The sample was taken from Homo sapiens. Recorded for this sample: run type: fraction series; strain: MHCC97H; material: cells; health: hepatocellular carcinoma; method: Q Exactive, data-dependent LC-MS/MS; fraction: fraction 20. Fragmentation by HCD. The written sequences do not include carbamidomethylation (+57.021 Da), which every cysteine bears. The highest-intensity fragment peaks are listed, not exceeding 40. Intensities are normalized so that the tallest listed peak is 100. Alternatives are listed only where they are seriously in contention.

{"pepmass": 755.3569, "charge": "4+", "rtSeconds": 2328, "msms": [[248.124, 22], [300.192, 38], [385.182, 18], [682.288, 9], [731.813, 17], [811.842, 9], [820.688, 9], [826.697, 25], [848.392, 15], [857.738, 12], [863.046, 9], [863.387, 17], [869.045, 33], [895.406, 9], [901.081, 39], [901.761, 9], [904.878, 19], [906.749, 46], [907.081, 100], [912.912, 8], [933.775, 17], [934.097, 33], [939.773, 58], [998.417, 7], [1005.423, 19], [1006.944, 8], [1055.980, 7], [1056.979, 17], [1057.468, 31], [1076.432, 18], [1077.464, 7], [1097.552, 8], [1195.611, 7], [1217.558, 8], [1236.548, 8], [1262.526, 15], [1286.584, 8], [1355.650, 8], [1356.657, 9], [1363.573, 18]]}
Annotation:
* 248.124 = y2 +TQ
* 385.182 = y3 +H
* 1005.423 = y7
* 1076.432 = y8 +A
* 1262.526 = y9 +W
* 1363.573 = y10 +T
* 682.288 = y10^2+
* 731.813 = y11^2+ +V
* 811.842 = y12^2+ +C
* 904.878 = y14^2+ +AD
* 869.045 = y20^3+
* 906.749 = y21^3+ +L
* 939.773 = y22^3+ +V
* 300.192 = b3 +SLV
* 907.081 = y21^3+ isotope
Peptide: SLVLQRPQTWADCVTWACHHWHTQ with an M+1 precursor
How sure: good, 90%
Other candidates: none
Calculated mass: 3016.3973 Da
Residues the ladder does not order: S1-L2, Q5-W10, A11-D12, C18-W21, T23-Q24